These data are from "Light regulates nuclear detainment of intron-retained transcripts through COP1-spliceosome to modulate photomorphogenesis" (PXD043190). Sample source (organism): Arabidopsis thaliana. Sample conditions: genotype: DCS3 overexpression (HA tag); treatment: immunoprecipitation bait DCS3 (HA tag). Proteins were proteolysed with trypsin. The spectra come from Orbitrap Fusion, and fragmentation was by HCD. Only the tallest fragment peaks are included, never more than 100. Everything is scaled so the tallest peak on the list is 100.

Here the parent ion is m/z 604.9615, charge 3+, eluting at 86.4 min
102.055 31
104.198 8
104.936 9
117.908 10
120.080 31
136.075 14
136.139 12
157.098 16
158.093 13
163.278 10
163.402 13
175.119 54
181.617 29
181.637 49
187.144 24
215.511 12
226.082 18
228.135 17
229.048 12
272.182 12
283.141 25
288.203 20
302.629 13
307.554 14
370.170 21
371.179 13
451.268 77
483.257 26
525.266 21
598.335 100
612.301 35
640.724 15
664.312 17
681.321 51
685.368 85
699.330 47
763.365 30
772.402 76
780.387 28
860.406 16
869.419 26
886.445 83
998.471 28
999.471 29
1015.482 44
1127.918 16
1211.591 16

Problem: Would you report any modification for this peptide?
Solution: None.

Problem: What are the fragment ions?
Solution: y1 (175.119); y2 (288.203); y3 (451.268); y4 (598.335); y5 (685.368); y6 (772.402); y7 (886.445); y8 (1015.482); b4 (370.170); b5 (483.257); b6 (612.301); b7 (699.330); y1-17 (158.093); y7-17 (869.419); y8-17 (998.471); b7-18 (681.321); b8-18 (780.387); a2 (157.098); a3 (228.135); int PAN (283.141); int PANLE (525.266); imm E (102.055); imm F (120.080); imm Y (136.075); y8-17 iso1 (999.471)

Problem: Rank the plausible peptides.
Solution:
- SPANLESVENSSFYLR, probability 0.99

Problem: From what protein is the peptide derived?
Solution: Protein EXECUTER 1, chloroplastic (EX1, Q93YW0), residues 434 to 449 (not unique: other genes encoding it, 2).

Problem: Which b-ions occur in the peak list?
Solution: b4, b5, b6 and b7.